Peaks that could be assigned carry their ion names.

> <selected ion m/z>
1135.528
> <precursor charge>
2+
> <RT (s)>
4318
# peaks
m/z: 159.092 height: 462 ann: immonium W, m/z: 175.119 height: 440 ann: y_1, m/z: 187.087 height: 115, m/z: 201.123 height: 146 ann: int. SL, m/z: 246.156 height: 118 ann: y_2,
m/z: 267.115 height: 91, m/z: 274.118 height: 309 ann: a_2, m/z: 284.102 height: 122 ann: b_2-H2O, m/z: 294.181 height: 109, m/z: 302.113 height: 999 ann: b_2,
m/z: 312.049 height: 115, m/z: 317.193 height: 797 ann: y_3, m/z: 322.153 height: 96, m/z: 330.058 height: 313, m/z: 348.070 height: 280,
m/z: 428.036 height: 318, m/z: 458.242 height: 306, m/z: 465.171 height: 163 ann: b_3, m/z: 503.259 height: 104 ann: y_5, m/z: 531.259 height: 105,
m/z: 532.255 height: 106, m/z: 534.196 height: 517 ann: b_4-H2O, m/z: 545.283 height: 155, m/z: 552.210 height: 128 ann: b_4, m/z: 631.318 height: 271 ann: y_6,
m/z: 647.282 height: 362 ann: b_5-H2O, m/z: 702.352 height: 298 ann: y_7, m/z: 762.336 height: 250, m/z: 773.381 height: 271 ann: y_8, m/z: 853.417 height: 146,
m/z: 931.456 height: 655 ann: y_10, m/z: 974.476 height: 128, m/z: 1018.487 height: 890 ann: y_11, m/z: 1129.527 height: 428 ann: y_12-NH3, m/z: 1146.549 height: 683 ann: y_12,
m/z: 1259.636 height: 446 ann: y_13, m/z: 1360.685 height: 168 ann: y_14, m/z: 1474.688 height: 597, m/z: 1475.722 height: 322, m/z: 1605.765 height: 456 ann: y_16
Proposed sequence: DWYSLMNTIQSGTAAQADAAR, probability 99%
Modifications: none | Molecular formula: C96H148N28O34S | Calculated monoisotopic mass: 2269.0433 Da | Bonds covered: 16 of 20 | Precursor neutral mass: 2269.041 Da | Order not fixed by the main ion series: D1-W2, M6-N7, G12-T13, A17-D18

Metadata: Organism: Klebsiella pneumoniae. Sample conditions: extract: phosphopeptide enrichment. Peptides were produced with trypsin as the protease. The instrument used was TripleTOF 5600.